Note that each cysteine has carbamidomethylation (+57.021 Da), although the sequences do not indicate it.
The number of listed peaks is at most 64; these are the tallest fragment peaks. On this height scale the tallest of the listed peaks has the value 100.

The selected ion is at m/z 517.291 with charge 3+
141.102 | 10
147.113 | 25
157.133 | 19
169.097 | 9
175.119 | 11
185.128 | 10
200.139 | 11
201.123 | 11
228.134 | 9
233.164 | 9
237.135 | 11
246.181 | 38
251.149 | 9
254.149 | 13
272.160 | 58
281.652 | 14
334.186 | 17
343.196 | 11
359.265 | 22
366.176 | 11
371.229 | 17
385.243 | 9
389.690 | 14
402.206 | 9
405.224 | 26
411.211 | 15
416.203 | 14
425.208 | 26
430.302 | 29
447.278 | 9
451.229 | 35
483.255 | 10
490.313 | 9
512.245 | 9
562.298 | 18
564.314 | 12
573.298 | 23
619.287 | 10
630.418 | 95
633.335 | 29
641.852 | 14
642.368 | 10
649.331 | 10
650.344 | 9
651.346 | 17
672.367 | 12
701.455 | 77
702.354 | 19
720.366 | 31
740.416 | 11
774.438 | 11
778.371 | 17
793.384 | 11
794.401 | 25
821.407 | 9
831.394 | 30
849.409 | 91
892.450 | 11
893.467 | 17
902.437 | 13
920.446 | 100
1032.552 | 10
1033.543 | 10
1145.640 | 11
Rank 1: APVHIDSEAISALVK
P(correct): 0.99
Molecular formula: C69H116N18O22; Share of listed intensity explained: 73%; Protein: Sister chromatid cohesion protein PDS5 homolog A (PDS5A, Q29RF7); Organism: Homo sapiens
Interpreted peaks: a(2) 141.102, y(1) 147.113, internal AI-28 157.133, b(2) 169.097, internal AI 185.128, internal IS 201.123, internal VH 237.135, y(2) 246.181, internal HI 251.149, internal AIS-18 254.149, internal AIS 272.160, internal PVH 334.186, internal AISA 343.196, y(3) 359.265, internal HID 366.176, internal SALV 371.229, internal ISAL 385.243, b(4) 405.224, b(8)-18(2+) 416.203, b(8)(2+) 425.208, y(4) 430.302, internal PVHID 562.298, y(11)-18(2+) 564.314, y(6) 630.418, b(6) 633.335, y(12)(2+) 641.852, internal PVHIDS 649.331, y(7) 701.455, b(7)-18 702.354, b(7) 720.366, b(8)-18 831.394, b(8) 849.409, a(9) 892.450, b(9)-18 902.437, b(9) 920.446, y(10) 1032.552, y(11) 1145.640

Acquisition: Sample source (organism): Homo sapiens. Sample details: strain: NB4; material: cells; medium: RPMI-1640; method: label-free nanoLC-MS/MS, Q Exactive, Top10 HCD. Fragmentation method: HCD.